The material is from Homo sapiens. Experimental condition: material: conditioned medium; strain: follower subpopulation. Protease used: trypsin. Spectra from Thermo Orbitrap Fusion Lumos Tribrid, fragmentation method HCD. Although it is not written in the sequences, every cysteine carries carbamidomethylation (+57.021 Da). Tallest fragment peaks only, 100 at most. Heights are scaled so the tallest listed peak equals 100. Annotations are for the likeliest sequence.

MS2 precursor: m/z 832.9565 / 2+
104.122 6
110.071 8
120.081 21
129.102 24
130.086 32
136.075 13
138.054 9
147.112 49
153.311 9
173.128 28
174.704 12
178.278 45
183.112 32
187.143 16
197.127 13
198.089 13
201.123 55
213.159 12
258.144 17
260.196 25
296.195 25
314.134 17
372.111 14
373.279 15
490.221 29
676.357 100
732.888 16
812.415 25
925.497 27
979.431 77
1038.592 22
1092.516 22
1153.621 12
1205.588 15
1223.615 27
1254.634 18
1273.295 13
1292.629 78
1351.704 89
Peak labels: 129.102 = y1-H2O | 130.086 = y1-NH3 | 147.112 = y1 | 173.128 = a2 | 183.112 = b2-H2O | 201.123 = b2 | 260.196 = y2 | 296.195 = b3-H2O | 314.134 = internal-PTD | 373.279 = y3 | 676.357 = y13^2 | 732.888 = y14^2 | 812.415 = y8 | 925.497 = y9 | 1292.629 = b13 | 1351.704 = y13
Best hit: VTIPTDLIASSGDIIK with a sodium ion in place of a proton (+21.982 Da) (unlocalised) [highly likely]
From protein: Dystroglycan 1 (DAG1, Q14118)
Position in protein: 80-95